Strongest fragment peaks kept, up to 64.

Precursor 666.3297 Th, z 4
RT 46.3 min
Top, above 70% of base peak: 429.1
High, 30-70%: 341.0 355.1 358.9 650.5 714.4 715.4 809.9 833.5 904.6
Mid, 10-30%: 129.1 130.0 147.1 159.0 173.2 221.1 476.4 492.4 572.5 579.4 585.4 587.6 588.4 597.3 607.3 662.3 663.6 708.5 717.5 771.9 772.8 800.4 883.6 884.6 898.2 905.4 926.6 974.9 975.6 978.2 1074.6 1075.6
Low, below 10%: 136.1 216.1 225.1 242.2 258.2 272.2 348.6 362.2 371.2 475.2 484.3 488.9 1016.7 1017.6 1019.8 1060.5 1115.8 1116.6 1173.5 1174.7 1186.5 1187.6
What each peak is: y1 147.1; y6 607.3; y7 708.5; y7++ 355.1; y11 1186.5; y15++ 833.5; y17++ 926.6; y18++ 974.9; y18+++ 650.5; b3 371.2; b4 484.3; b5 585.4; b6 714.4; b16++ 904.6; b17++ 978.2; b20++ 1115.8; y1-H2O 129.1; y2-NH3 258.2; a2 242.2; b6 M+1 715.4; y11 M+1 1187.6
Hits:
* IRTLTEPSVDLNHSEDFTSSSAQK 99%
Monoisotopic mass: 2661.2882 Da; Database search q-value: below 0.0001; Protein: Rapamycin-insensitive companion of mTOR (Rictor, Q6QI06); Location: 1131-1154; Species: Mus musculus; Neutral mass: 2661.290 Da; Residues the ladder does not order: I1-T3, S8-V9, D10-H13, S14-D16, S21-Q23

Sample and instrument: This sample is of Mus musculus origin. Sample details: strain: Swiss; material: brain synaptic membrane fraction; time: postnatal day 15. Proteins were cut into peptides with trypsin. Fragmentation: HCD; instrument: Orbitrap Fusion. Fragment masses are of low resolution, good to about 0.5 m/z.